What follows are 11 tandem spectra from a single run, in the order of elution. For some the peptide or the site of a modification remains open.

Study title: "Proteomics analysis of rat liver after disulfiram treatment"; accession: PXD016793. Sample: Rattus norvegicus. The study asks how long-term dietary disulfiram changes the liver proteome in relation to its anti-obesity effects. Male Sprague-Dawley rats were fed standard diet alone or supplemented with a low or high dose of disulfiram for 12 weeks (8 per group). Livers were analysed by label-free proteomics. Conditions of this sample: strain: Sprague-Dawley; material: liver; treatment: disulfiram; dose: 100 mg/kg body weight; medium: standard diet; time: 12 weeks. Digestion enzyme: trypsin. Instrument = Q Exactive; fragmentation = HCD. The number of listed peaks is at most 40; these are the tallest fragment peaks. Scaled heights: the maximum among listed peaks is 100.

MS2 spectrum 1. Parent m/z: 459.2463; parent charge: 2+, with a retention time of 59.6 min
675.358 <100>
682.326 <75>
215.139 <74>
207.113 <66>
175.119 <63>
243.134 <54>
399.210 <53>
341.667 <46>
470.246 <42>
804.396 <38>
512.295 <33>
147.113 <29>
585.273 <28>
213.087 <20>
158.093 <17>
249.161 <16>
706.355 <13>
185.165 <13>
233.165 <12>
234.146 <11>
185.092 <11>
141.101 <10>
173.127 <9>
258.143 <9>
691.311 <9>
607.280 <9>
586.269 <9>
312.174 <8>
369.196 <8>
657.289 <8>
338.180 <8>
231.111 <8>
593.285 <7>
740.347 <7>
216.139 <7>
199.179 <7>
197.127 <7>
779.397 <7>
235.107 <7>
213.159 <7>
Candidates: {"LEYISHR": "confident, 99%"}
Protein match: Endoribonuclease LACTB2 (Lactb2, Q561R9)
Position in protein: 211-217
What each peak is:
175.119  y1
399.210  y3
512.295  y4
675.358  y5
338.180  y5²⁺
804.396  y6
243.134  b2
158.093  y1-NH3
215.139  a2

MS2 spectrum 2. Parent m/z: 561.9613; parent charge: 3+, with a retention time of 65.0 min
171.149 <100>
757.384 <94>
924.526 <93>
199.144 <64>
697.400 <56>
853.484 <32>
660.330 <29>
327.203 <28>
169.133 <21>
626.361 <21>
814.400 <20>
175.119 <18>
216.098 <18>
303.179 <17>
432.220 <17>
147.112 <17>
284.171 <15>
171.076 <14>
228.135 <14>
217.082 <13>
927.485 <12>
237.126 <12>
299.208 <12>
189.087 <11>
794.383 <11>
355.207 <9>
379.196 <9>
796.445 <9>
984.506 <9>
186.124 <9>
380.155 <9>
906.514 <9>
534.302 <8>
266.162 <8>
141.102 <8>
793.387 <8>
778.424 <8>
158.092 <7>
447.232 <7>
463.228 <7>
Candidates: {"TDQGIK[Carbamidomethyl]NLPVEEAGR": "leaning, 70%", "none of these": "doubtful, 30%"}
What each peak is:
175.119  y1
303.179  y3
432.220  y4
660.330  y6
757.384  y7
379.196  y7²⁺
984.506  y9
217.082  b2
814.400  b7
927.485  b8
158.092  y1-NH3
189.087  a2

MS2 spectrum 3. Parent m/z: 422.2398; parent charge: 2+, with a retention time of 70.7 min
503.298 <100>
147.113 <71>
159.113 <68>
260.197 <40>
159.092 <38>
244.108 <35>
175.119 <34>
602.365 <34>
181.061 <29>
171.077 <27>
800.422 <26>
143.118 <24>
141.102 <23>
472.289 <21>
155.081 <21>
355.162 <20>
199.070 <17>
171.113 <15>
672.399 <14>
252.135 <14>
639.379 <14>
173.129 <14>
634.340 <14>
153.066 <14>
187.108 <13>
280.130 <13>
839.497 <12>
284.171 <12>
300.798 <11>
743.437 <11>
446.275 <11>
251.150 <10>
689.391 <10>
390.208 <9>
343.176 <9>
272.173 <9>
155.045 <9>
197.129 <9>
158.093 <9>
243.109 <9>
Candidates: {"AT[Dehydrated]SVGWLK": "fairly confident, 85%", "none of these": "doubtful, 15%"}
What each peak is:
147.113  y1
260.197  y2
446.275  y3
503.298  y4
602.365  y5
689.391  y6
155.081  b2
343.176  internal-VGW
159.092  imm(W)

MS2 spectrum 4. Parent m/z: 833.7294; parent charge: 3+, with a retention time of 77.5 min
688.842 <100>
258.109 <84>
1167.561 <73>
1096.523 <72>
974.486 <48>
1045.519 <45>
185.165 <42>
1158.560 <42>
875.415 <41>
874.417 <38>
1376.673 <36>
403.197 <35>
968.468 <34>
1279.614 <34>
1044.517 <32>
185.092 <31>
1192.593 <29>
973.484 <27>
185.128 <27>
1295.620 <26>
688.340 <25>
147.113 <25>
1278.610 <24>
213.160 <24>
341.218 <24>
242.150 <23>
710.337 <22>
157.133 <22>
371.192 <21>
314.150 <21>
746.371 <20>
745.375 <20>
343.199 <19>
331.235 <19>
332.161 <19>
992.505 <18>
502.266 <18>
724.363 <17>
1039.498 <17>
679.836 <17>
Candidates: {"VLQYYQEC[Carbamidomethyl]EKPEDLGSAN[Deamidated]VQK": "doubtful, 30%", "VLQYYQEC[Carbamidomethyl]EKPEDLGSANVQ[Deamidated]K": "doubtful, 20%", "none of these": "tentative, 50%"}
The site of the modification is ambiguous.
What each peak is (first sequence):
147.113  y1
1158.560  y11
213.160  b2
341.218  b3
185.165  a2

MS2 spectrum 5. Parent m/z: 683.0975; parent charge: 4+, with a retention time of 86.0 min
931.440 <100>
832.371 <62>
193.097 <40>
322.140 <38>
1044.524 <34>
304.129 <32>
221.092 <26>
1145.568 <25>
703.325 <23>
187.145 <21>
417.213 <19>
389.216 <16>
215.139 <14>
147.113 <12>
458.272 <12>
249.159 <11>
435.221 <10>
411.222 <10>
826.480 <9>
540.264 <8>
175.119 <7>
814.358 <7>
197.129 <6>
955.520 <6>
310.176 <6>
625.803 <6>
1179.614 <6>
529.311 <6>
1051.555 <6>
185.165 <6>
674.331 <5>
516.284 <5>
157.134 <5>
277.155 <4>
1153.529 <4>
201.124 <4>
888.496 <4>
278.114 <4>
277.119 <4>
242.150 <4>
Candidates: {"YLTDKDPNLNEEDKVEPSLAP[Oxidation]GIR": "tentative, 40%", "none of these": "tentative, 60%"}
What each peak is:
175.119  y1
458.272  y4
529.311  y5
826.480  y8
955.520  y9
277.155  b2
249.159  a2

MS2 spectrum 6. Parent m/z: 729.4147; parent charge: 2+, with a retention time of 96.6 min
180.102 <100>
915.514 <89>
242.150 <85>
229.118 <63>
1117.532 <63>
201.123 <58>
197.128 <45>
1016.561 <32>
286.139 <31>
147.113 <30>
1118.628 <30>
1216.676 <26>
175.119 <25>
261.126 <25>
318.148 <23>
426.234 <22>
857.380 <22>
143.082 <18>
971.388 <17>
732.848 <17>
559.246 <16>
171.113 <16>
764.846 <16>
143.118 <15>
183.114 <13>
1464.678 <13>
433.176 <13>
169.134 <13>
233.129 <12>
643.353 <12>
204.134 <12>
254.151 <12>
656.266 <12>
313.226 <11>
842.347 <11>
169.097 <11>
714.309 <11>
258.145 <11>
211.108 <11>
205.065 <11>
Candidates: {"AAVVTTPEIASSLAK": "leaning, 80%", "none of these": "doubtful, 20%"}
What each peak is:
147.113  y1
915.514  y9
1016.561  y10
1216.676  y12
143.082  b2
242.150  b3
201.123  y2-NH3
313.226  y3-H2O

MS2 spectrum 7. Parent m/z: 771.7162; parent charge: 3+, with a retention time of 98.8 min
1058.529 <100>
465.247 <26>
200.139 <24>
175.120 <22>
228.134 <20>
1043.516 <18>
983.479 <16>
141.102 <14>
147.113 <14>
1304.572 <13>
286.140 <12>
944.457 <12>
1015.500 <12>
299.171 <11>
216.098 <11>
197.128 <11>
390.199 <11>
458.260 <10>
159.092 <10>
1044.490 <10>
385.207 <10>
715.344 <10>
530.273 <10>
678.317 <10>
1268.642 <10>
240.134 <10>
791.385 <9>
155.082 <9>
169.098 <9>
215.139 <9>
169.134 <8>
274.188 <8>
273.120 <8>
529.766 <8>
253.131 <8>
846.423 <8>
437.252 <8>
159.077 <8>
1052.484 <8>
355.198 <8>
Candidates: {"APEKEEFLAWQHDLEVNEK at M+1": "fairly confident, 90%"}
Protein match: 5'-AMP-activated protein kinase subunit beta-1 (Prkab1, P80386)
Position in protein: 54-72
What each peak is:
147.113  y1
390.199  y3
846.423  y7
983.479  y8
715.344  y17³⁺
169.098  b2
944.457  b8
1015.500  b9
791.385  b13²⁺
141.102  a2
355.198  internal-PEK
159.092  imm(W)

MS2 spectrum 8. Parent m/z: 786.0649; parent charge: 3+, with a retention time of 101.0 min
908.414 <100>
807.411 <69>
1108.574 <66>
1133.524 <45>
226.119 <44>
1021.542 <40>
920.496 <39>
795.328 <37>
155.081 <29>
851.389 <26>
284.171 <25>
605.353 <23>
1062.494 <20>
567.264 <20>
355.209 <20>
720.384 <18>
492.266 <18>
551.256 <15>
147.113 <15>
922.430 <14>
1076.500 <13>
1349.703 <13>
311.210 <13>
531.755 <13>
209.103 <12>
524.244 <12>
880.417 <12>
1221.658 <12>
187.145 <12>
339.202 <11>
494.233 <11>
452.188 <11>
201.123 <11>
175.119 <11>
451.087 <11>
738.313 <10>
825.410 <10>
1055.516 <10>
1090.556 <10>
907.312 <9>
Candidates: none found

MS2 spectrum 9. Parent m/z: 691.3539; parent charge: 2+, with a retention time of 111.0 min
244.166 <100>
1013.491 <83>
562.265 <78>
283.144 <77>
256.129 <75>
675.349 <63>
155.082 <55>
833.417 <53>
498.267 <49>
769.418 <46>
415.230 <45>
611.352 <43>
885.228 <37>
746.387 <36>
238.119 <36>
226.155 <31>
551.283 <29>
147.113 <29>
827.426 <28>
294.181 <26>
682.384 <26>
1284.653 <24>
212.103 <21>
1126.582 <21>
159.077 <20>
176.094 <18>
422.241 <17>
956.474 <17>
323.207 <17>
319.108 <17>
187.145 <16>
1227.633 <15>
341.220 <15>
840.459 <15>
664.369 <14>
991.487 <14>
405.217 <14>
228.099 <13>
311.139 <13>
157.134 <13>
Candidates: {"PGTLGEYIEQFK": "confident, 99%"}
What each peak is:
147.113  y1
294.181  y2
422.241  y3
551.283  y4
664.369  y5
827.426  y6
956.474  y7
1013.491  y8
1126.582  y9
1227.633  y10
1284.653  y11
155.082  b2
256.129  b3
405.217  y3-NH3
238.119  b3-H2O

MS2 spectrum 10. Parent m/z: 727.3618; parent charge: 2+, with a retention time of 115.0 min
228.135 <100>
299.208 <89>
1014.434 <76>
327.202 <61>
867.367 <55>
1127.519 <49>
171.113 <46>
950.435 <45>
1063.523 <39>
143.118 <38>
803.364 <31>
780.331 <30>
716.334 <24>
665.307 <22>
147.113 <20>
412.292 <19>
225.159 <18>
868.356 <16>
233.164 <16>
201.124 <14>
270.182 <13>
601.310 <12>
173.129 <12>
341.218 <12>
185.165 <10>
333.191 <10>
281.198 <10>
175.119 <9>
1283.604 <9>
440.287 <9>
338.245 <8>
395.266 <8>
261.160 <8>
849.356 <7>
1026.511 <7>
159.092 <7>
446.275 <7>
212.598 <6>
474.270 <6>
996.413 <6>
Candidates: {"GLGVIFSN[Deamidated]GM[Oxidation]QWK": "confident, 98%"}
Protein match: Cytochrome P450 2C11 (Cyp2c11, P08683)
Position in protein: 109-121
What each peak is:
147.113  y1
333.191  y2
665.307  y5
780.331  y6
867.367  y7
1014.434  y8
1127.519  y9
1283.604  y11
171.113  b2
228.135  b3
327.202  b4
440.287  b5
601.310  y5-CH4SO
716.334  y6-CH4SO
803.364  y7-CH4SO
849.356  y7-H2O
950.435  y8-CH4SO
1063.523  y9-CH4SO
143.118  a2
299.208  a4
412.292  a5
233.164  internal-IF-CO
261.160  internal-IF
270.182  internal-LGV
159.092  imm(W)

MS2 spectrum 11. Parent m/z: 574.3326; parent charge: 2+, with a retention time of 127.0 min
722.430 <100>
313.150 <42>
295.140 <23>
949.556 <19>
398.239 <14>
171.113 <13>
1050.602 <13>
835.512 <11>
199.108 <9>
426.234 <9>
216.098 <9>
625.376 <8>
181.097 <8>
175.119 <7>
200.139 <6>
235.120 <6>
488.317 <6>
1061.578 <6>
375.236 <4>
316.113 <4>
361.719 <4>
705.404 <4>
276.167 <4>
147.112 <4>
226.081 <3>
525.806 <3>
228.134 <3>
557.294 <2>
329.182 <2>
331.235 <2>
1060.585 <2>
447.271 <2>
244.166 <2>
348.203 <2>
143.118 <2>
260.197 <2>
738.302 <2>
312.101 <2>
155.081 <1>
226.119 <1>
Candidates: {"PTNLPHLVTR": "confident, 99%"}
Protein match: Cytochrome P450 2C11 (Cyp2c11, P08683)
Position in protein: 363-372
What each peak is:
175.119  y1
276.167  y2
375.236  y3
488.317  y4
625.376  y5
722.430  y6
361.719  y6²⁺
835.512  y7
949.556  y8
1050.602  y9
525.806  y9²⁺
199.108  b2
313.150  b3
426.234  b4
705.404  y6-NH3
181.097  b2-H2O
295.140  b3-H2O
171.113  a2
398.239  a4
200.139  internal-NL-CO
216.098  internal-TN
228.134  internal-NL
235.120  internal-PH
329.182  internal-TNL
348.203  internal-LPH
447.271  internal-PHLV